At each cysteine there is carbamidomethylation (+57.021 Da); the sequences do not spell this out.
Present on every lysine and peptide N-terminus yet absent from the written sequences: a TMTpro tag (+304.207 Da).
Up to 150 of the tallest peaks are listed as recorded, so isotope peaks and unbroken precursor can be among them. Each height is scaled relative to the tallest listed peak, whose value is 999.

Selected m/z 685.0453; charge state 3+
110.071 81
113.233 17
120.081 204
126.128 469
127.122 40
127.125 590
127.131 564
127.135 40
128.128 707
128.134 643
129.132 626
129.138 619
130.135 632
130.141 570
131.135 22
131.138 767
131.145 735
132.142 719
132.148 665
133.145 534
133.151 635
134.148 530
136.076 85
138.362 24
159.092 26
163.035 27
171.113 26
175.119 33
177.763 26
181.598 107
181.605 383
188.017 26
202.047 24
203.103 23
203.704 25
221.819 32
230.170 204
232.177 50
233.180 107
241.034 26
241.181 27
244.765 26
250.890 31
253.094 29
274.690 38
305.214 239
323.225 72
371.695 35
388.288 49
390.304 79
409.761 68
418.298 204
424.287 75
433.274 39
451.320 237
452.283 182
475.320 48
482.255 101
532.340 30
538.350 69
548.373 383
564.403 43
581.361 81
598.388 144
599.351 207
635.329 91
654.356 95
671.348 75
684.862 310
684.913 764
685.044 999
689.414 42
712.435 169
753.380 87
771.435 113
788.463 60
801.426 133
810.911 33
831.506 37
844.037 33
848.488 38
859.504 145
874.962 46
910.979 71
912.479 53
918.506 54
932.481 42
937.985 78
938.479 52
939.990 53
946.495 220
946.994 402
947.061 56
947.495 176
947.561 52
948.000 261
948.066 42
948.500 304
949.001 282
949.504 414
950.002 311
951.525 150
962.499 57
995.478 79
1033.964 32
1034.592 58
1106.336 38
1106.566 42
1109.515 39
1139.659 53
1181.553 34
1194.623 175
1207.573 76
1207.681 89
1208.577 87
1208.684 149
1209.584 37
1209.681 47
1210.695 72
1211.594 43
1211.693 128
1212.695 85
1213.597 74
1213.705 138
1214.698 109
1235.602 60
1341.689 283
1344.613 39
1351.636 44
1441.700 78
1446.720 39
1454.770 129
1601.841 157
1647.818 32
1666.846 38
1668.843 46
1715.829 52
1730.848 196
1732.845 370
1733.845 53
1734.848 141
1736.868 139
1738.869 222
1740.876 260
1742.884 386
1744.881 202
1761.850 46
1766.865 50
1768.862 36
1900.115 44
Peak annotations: imm F = 120.081, tag reporter = 126.128, tag reporter = 127.122, tag reporter = 127.125, tag reporter = 127.131, tag reporter = 127.135, tag reporter = 128.128, tag reporter = 128.134, tag reporter = 129.132, tag reporter = 129.138, tag reporter = 130.135, tag reporter = 130.141, tag reporter = 131.135, tag reporter = 131.138, tag reporter = 131.145, tag reporter = 132.142, tag reporter = 132.148, tag reporter = 133.145, tag reporter = 133.151, tag reporter = 134.148, y2^2+ = 274.690, cleaved tag = 305.214, y4^2+ = 409.761, a1 = 424.287, y1 = 451.320, b1 = 452.283, y2 = 548.373, b2 = 599.351, y8^2+ = 671.348, prec^3+ = 685.044, b3 = 712.435, b9^2+ = 753.380, y10^2+ = 801.426, a4 = 831.506, b4 = 859.504, y6 = 1034.592, b6 = 1106.566, y7 = 1194.623, b7 = 1235.602, y8 = 1341.689, y9 = 1454.770, y10 = 1601.841
Putative IDs:
1) FFLFCSENRPK (prob. 99%)
Modifications: only the fixed ones; Monoisotopic mass: 2052.1112 Da; Precursor mass error: +1.4 ppm; Bonds covered: 9 of 10; From protein: High mobility group protein B2 (Hmgb2, P30681); Residues: 102-112; Observed mass: 2052.114 Da; Stretches of unproven order: N8-R9

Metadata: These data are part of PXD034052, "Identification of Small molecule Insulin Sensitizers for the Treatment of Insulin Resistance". Sample organism: Mus musculus. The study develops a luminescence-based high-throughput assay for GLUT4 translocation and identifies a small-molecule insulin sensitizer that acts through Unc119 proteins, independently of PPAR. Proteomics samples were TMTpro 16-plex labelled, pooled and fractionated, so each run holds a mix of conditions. The sample was digested using trypsin. The mass spectrometer used was Orbitrap Eclipse, with HCD as the fragmentation method.